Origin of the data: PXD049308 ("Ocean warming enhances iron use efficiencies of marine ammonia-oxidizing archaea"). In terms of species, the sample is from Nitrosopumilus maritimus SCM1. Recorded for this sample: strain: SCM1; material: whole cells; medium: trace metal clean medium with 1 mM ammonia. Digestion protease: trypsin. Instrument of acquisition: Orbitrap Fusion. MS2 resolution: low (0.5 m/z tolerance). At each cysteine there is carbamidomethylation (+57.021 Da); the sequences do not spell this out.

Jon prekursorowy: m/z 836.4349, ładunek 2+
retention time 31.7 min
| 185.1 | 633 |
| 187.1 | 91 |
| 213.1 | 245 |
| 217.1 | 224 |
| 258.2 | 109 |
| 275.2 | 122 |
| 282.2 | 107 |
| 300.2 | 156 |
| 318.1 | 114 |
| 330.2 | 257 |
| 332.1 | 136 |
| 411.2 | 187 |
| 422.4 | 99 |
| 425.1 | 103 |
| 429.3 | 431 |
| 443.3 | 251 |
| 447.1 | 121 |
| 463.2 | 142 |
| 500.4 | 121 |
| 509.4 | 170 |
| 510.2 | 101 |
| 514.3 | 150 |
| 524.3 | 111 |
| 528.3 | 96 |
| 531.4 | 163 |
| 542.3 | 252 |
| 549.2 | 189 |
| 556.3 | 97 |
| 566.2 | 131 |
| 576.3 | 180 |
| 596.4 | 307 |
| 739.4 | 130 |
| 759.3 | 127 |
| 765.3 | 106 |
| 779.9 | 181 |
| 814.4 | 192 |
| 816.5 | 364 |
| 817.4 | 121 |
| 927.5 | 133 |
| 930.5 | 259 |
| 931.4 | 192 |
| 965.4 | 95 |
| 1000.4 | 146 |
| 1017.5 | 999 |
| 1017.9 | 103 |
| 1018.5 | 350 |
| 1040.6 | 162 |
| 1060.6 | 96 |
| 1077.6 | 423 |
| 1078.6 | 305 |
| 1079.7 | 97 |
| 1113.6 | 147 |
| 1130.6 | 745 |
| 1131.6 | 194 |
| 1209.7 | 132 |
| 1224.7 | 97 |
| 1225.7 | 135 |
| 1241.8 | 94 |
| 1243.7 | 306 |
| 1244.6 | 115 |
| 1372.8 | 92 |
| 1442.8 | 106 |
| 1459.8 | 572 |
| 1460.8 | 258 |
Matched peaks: y2+ = 275.2 | y3+ = 422.4 | y5+ = 596.4 | y6+ = 759.3 | y7+ = 816.5 | y8+ = 930.5 | y9+ = 1017.5 | y10+ = 1130.6 | y11+ = 1243.7 | y12+ = 1372.8 | y13+ = 1459.8 | y14++ = 779.9 | b2+ = 213.1 | b3+ = 300.2 | b4+ = 429.3 | b5+ = 542.3 | y10-NH3+ = 1113.6 | y11-H2O+ = 1225.7 | y13-NH3+ = 1442.8 | b3-H2O+ = 282.2 | b4-H2O+ = 411.2 | b5-H2O+ = 524.3 | a2+ = 185.1 | a5+ = 514.3 | y4+ or y9++ = 509.4 | y7+ iso1 = 817.4 | y8+ iso1 = 931.4 | y10+ iso1 = 1131.6 | y11+ iso1 = 1244.6 | y13+ iso1 = 1460.8
Match: IVSELLSNGYSSFQK (prob. 99%)
Formula: C75H118N18O25 | Precursor mass error: +2.2 ppm | Matched intensity: 60% | Bonds covered: 12 of 14 | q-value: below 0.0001 | Neutral mass: 1670.855 Da